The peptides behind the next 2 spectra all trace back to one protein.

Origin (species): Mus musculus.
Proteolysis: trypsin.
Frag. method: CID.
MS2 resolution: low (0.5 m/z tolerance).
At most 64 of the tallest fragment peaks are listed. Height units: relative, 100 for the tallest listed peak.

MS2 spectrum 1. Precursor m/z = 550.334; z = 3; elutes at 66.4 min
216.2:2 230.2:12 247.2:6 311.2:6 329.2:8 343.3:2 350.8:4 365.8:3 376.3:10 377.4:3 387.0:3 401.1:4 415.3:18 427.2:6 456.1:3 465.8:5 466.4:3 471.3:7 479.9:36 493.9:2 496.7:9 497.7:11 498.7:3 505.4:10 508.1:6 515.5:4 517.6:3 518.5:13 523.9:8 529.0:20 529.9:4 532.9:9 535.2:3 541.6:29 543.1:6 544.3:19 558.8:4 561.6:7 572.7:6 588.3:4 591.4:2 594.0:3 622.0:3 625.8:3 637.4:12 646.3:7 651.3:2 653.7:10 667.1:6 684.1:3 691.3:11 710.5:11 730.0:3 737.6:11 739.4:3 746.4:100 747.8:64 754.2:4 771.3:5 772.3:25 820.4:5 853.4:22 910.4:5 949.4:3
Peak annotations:
479.9: b4++
544.3: prec-H2O+++
415.3: b3++
637.4: b6++
691.3: y3
505.4: y2
376.3: y1
653.7: y6++
820.4: y4
949.4: y5
377.4: y1 13C
343.3: b1
Assignment: [TMT6plex]-LK[TMT6plex]EEWEK[TMT6plex]
ID confidence: 0.99

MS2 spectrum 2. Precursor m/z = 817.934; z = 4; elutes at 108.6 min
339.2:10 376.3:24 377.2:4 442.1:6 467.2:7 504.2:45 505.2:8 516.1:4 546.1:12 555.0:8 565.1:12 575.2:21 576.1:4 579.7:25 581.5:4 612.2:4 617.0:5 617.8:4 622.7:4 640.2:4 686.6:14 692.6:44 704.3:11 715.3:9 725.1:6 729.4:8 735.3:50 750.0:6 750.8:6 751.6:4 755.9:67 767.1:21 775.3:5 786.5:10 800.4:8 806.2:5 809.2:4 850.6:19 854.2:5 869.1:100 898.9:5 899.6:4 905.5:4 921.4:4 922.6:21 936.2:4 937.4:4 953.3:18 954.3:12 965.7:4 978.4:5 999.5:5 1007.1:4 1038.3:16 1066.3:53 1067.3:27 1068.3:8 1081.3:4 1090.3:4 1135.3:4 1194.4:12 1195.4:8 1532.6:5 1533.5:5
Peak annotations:
869.1: y14++
755.9: y12++
1066.3: b10
504.2: y2
1067.3: b10 13C
376.3: y1
767.1: b14++
575.2: y3
953.3: b9
1038.3: y17++ or a10
954.3: b9 13C
546.1: y8++
1194.4: b11
704.3: y4
555.0: b5
1195.4: b11 13C
505.2: y2 13C
725.1: b7
442.1: b4
854.2: b8
1532.6: b14
775.3: y5
1533.5: b14 13C
806.2: b15-H2O++
576.1: y3 13C
612.2: b6
377.2: y1 13C
Assignment: [Acetyl]-AC[Carbamidomethyl]PALGLEVLQPLQPEPPPEPAFAEAQK[TMT6plex]
ID confidence: 0.99

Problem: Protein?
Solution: LIM and calponin homology domains-containing protein 1 (Limch1, Q3UH68).

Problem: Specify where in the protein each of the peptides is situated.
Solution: ACPALGLEVLQPLQPEPPPEPAFAEAQK (2-29), LKEEWEK (799-805).

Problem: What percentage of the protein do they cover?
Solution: The covered part amounts to 35 of 1057 residues (3%).